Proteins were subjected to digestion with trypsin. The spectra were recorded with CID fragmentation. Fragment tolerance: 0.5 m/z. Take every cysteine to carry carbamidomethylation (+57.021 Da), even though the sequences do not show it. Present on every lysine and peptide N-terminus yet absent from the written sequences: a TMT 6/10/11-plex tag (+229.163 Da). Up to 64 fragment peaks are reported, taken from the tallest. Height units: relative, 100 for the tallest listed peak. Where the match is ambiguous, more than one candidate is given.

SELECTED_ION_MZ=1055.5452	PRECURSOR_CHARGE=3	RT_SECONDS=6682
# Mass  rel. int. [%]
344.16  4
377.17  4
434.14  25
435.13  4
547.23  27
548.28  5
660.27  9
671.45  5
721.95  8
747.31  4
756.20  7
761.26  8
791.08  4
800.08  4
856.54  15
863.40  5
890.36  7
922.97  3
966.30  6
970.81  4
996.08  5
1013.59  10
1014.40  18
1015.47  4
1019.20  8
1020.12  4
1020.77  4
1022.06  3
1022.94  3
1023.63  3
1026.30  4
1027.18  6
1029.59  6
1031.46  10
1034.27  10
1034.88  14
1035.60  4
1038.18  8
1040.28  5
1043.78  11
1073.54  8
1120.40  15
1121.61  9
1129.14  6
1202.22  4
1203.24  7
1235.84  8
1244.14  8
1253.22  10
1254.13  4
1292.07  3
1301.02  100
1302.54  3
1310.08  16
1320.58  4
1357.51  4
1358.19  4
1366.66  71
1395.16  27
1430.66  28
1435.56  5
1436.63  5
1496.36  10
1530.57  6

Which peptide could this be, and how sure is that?
NPPVILYDEATSSLDSITEETILGAMR, 99%

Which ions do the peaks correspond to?
344.16 is b1, 377.17 is y3, 434.14 is y4, 435.13 is y4 13C, 547.23 is y5, 548.28 is y5 13C, 660.27 is y6, 761.26 is y7, 856.54 is b14-H2O++, 863.40 is b6, 890.36 is y8, 922.97 is b15++, 1014.40 is b17-H2O++ or b17-NH3++, 1022.94 is b17++, 1026.30 is b7, 1073.54 is b18++, 1120.40 is y10, 1129.14 is b19-H2O++, 1244.14 is b21-H2O++, 1253.22 is b21++, 1301.02 is b22-H2O++, 1302.54 is y12-H2O, 1310.08 is b22++, 1320.58 is y12, 1366.66 is b23++, 1395.16 is b24++, 1430.66 is b25++, 1435.56 is y13, 1436.63 is y13 13C

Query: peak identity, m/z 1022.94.
m/z: 1022.94 | Ion: b17++ | Description: the first 17 residues (NPPVILYDEATSSLDSI), charge 2+